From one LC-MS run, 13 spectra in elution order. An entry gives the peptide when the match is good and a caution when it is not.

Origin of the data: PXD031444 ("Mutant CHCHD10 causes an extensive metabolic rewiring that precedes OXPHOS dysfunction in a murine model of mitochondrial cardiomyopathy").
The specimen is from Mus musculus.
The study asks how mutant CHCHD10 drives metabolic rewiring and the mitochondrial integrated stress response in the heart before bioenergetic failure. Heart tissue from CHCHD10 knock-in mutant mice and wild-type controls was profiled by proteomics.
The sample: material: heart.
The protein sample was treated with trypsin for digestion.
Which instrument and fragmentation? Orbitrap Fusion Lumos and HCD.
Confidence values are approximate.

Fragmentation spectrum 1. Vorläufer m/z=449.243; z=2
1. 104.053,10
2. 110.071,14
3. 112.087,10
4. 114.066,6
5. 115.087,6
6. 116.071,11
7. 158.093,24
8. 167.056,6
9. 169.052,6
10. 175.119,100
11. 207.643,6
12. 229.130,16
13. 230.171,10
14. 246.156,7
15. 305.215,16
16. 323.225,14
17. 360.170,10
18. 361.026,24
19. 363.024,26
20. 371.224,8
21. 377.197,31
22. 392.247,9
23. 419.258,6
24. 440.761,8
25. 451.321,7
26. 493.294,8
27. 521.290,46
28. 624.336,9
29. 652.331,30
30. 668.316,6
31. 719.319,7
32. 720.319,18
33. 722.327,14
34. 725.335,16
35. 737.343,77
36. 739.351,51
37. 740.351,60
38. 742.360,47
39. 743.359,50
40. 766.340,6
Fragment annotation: nothing assigned
Candidate: unassigned

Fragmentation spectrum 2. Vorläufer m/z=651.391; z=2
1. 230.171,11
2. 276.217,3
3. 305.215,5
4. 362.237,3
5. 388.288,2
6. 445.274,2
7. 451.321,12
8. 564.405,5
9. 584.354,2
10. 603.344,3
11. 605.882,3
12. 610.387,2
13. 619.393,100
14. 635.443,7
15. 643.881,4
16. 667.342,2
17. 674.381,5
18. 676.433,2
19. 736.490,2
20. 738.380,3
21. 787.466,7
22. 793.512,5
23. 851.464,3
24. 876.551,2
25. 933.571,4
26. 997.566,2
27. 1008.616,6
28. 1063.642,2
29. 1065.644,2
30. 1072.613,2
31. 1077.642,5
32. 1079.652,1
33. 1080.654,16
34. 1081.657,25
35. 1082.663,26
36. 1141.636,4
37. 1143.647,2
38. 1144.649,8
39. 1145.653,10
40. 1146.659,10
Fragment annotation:
451.321: y1 +K[+304.2071]
564.405: y2 +L
635.443: y3 +A
736.490: y4 +T
793.512: y5 +G
362.237: b1 +[+304.2071]-G
667.342: b4 +M[+15.9949]GT
738.380: b5 +A
851.464: b6 +L
876.551: y6-CH4SO
445.274: b2-CH4SO
603.344: b4-CH4SO
674.381: b5-CH4SO
787.466: b6-CH4SO
619.393: p-CH4SO++
305.215: cleaved tag
Candidate: [+304.2071]-GM[+15.9949]GTALK[+304.2071]
Posterior probability: 0.90

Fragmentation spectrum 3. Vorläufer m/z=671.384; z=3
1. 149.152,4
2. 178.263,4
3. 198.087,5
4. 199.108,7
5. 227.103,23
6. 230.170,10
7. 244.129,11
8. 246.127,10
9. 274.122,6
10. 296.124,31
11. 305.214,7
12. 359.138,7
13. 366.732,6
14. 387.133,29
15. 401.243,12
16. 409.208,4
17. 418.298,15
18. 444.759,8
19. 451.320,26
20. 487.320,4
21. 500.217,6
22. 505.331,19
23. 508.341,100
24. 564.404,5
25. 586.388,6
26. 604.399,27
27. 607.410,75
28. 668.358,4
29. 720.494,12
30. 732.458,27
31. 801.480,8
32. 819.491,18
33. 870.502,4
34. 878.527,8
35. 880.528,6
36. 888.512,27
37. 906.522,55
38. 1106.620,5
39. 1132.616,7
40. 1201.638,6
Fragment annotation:
451.320: y1 +K[+304.2071]
508.341: y2 +G
607.410: y3 +V
720.494: y4 +I
880.528: y5 +C[+57.0215]
1106.620: y7 +PE
418.298: b1 +[+304.2071]-L
505.331: b2 +S
604.399: b3 +V
732.458: b4 +Q
819.491: b5 +S
906.522: b6 +S
1132.616: b8 +PE
487.320: b2-H2O
586.388: b3-H2O
801.480: b5-H2O
888.512: b6-H2O
878.527: a6
199.108: PE-CO internal
227.103: PE internal
246.127: C[+57.0215]I-CO internal
274.122: C[+57.0215]I internal
387.133: PEC[+57.0215] internal
500.217: PEC[+57.0215]I internal
305.214: cleaved tag
Candidate: [+304.2071]-LSVQSSPEC[+57.0215]IVGK[+304.2071]
Posterior probability: 0.99

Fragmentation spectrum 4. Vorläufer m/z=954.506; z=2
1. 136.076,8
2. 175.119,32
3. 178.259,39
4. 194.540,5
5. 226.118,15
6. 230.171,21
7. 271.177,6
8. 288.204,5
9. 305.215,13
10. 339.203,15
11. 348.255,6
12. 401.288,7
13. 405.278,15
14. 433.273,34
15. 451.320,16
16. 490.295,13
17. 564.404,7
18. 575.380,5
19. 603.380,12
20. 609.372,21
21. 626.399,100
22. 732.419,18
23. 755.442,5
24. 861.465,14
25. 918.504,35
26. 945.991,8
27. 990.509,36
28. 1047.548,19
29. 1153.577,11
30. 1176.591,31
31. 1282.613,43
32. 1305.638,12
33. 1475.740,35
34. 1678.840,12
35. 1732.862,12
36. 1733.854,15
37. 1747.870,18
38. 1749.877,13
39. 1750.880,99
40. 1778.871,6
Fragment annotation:
175.119: y1 +R
288.204: y2 +L
401.288: y3 +L
626.399: y5 +PQ
755.442: y6 +E
918.504: y7 +Y
1047.548: y8 +E
1176.591: y9 +E
1305.638: y10 +E
1475.740: y12 +GL
433.273: b1 +[+304.2071]-Q
490.295: b2 +G
603.380: b3 +L
732.419: b4 +E
861.465: b5 +E
990.509: b6 +E
1153.577: b7 +Y
1282.613: b8 +E
271.177: y2-NH3
609.372: y5-NH3
405.278: a1
575.380: a3
945.991: p-NH3++
226.118: PQ internal
339.203: PQL internal
136.076: imm Y
305.215: cleaved tag
Candidate: [+304.2071]-QGLEEEYEPQLLR
Posterior probability: 0.99

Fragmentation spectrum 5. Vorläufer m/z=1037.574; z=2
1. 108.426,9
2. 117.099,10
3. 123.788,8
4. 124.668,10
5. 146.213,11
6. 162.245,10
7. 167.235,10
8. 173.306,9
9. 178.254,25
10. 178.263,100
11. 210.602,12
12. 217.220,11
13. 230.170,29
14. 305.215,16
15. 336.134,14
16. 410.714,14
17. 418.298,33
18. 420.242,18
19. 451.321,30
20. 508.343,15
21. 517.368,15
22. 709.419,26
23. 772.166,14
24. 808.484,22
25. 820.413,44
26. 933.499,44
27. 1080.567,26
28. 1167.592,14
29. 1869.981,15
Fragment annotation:
451.321: y1 +K[+304.2071]
508.343: y2 +G
709.419: y4 +SN
808.484: y5 +V
420.242: b1 +[+304.2071]-D
820.413: b5
933.499: b6 +I
1080.567: b7 +F
1167.592: b8 +S
305.215: cleaved tag
Candidate: [+304.2071]-DNTGQIFSVVSNGK[+304.2071]
Posterior probability: 0.99

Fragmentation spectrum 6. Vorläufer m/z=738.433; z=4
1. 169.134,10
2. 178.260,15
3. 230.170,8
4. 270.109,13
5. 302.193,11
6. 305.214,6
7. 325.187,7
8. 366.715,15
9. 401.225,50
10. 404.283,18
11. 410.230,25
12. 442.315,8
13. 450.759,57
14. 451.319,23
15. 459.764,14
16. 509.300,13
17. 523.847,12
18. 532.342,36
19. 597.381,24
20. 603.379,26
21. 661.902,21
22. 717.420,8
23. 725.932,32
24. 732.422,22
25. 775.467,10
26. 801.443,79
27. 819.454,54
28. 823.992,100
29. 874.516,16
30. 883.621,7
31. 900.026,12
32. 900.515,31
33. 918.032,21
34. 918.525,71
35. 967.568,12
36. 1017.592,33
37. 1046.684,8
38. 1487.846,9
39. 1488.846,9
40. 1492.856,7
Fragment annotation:
451.319: y1 +K[+304.2071]
883.621: y2 +K[+304.2071]
442.315: y2++
1046.684: y3 +Y
523.847: y3++
597.381: y4++ +F
661.902: y5++ +E
725.932: y6++ +Q
775.467: y7++ +V
823.992: y8++ +P
874.516: y9++ +T
918.032: y10++ +S
967.568: y11++ +V
404.283: b1 +[+304.2071]-V
532.342: b2 +Q
603.379: b3 +A
732.422: b4 +E
819.454: b5 +S
918.525: b6 +V
1017.592: b7 +V
717.420: y6-NH3++
801.443: b5-H2O
900.515: b6-H2O
325.187: PVQ internal
305.214: cleaved tag
Candidate: [+304.2071]-VQAESVVVSTPVQEFYK[+304.2071]K[+304.2071]
Posterior probability: 0.99

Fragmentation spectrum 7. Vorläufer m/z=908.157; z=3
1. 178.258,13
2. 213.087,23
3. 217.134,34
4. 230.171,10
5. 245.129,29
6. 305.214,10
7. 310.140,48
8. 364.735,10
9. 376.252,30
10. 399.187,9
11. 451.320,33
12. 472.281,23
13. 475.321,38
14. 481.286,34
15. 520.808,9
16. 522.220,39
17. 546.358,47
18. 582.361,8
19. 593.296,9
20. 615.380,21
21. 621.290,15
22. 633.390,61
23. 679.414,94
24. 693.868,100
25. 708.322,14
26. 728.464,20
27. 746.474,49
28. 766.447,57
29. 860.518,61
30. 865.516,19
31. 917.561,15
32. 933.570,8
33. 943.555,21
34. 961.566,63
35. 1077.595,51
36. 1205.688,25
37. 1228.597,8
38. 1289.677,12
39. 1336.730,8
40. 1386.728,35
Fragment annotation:
451.320: y1 +K[+304.2071]
582.361: y2 +M
679.414: y3 +P
766.447: y4 +S
865.516: y5 +V
1077.595: y7 +PD
1289.677: y9 +PD
1386.728: y10 +P
693.868: y10++
376.252: b1 +[+304.2071]-A
475.321: b2 +V
546.358: b3 +A
633.390: b4 +S
746.474: b5 +L
860.518: b6 +N
961.566: b7 +T
1205.688: b9 +PF
1336.730: b10 +M
615.380: b4-H2O
728.464: b5-H2O
943.555: b7-H2O
933.570: a7
213.087: PD internal
217.134: PF-CO internal
245.129: PF internal
310.140: PPD internal
399.187: PDVS internal
522.220: PPDPD internal
621.290: PPDPDV internal
305.214: cleaved tag
Candidate: [+304.2071]-AVASLNTPFMPPDPDVSPMK[+304.2071]
Posterior probability: 0.99

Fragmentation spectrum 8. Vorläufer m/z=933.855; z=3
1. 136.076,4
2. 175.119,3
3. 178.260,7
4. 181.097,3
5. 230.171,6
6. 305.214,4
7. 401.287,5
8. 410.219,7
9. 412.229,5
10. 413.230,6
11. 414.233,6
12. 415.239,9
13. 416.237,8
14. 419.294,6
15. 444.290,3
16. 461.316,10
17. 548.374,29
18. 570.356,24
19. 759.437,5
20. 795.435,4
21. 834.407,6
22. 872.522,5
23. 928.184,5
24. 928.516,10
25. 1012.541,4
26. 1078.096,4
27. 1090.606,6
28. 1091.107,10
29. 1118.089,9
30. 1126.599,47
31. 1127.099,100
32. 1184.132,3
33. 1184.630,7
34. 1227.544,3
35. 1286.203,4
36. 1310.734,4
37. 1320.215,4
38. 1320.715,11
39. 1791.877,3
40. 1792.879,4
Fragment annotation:
175.119: y1 +R
795.435: b11++
928.184: p-NH3+++
305.214: cleaved tag
928.516: p-NH3+++ 13C
Candidate: [+304.2071]-EVEPQIPLHLEELGAAPDLRLR
Posterior probability: 0.60
Not ruled out: [+304.2071]-PARLPFC[+57.0215]SATAILRGPGAGEGLGAR [0.05]
More than one sequence is compatible with the scan.
Probable second peptide in the scan: [+304.2071]-WDNNYGDGISPM[+15.9949]AWIGSVDILR/3 at m/z 933.80, with y3 401.287, y7 759.437, b4 834.407, y8 872.522

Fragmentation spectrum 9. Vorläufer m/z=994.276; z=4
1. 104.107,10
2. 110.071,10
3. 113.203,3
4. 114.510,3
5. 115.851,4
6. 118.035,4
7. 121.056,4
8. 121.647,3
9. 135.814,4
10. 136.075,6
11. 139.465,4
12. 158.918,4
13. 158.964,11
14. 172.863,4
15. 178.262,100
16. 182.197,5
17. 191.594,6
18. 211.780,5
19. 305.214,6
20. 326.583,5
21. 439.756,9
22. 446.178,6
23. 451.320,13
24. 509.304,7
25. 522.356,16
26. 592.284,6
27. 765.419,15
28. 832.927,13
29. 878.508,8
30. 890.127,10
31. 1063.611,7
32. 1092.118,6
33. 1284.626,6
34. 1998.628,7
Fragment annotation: nothing assigned
Candidate: unassigned

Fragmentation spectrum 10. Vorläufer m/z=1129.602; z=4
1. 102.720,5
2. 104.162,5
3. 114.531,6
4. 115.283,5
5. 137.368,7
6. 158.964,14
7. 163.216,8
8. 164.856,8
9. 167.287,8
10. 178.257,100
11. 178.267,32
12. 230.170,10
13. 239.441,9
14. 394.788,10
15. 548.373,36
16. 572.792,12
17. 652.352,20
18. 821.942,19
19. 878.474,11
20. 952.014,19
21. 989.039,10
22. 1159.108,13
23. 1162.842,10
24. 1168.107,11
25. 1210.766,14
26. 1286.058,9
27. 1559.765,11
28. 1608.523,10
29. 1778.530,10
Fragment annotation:
548.373: y2 +PK[+304.2071]
1210.766: y5 +TEK[+304.2071]
652.352: b5++
821.942: b8++ +PLE
952.014: b10++ +LF
Candidate: [+304.2071]-YEC[+57.0215]NK[+304.2071]PLELFGQVEVMC[+57.0215]ENGIWTEK[+304.2071]PK[+304.2071]
Posterior probability: 0.60

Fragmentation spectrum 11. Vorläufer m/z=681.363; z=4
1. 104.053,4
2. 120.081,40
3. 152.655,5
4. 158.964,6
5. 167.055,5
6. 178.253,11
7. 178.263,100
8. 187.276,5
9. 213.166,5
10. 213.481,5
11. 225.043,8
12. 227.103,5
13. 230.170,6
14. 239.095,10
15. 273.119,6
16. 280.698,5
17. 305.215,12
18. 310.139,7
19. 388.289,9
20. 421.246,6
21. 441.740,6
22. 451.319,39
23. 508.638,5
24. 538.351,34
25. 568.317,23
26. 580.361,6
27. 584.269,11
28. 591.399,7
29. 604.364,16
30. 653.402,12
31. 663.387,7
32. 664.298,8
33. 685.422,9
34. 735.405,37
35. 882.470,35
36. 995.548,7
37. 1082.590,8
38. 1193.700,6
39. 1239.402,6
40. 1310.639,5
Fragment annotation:
451.319: y1 +K[+304.2071]
538.351: y2 +S
685.422: y3 +F
1082.590: y7
604.364: b3 +[+304.2071]-ADI
735.405: b4 +M
882.470: b5 +F
995.548: b6 +L
227.103: PE internal
104.053: imm M
120.081: imm F
305.215: cleaved tag
Candidate: [+304.2071]-ADIMFLVDSSGSIGPENFSK[+304.2071]
Posterior probability: 0.90

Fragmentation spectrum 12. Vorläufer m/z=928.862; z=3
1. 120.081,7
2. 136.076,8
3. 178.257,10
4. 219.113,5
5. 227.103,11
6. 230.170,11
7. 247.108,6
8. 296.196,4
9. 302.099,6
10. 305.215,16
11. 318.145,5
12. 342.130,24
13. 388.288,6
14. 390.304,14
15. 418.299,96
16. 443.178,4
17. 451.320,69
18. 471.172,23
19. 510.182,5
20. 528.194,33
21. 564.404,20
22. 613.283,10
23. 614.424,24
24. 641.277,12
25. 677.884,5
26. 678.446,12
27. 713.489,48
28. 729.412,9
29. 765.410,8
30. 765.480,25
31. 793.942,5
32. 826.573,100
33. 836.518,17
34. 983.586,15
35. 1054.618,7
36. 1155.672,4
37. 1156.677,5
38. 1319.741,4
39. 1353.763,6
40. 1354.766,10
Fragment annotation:
451.320: y1 +K[+304.2071]
564.404: y2 +I
678.446: y3 +N
765.480: y4 +S
836.518: y5 +A
983.586: y6 +F
1054.618: y7 +A
1155.672: y8 +T
418.299: b1 +[+304.2071]-I
614.424: b3 +PV
713.489: b4 +V
826.573: b5 +L
1353.763: b10
390.304: a1
219.113: AF internal
227.103: PE internal
296.196: PVV internal
302.099: DEG internal
342.130: PED internal
471.172: PEDE internal
528.194: PEDEG internal
641.277: PEDEGI internal
120.081: imm F
136.076: imm Y
305.215: cleaved tag
1156.677: y8 13C
1354.766: b10 13C
Candidate: [+304.2071]-IPVVLPEDEGIYTAFASNIK[+304.2071]
Posterior probability: 0.99

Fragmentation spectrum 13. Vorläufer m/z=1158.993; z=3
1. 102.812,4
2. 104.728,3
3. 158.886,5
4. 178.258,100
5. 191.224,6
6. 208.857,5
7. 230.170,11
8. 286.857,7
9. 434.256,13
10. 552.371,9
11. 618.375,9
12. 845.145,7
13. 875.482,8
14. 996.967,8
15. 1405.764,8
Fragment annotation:
552.371: y2 +TK[+304.2071]
434.256: b1 +[+304.2071]-E
618.375: b3 +LA
875.482: b5 +EQ
1405.764: b20++
Candidate: [+304.2071]-ELAEQLEFIK[+304.2071]NSDIQGALDSITK[+304.2071]
Posterior probability: 0.60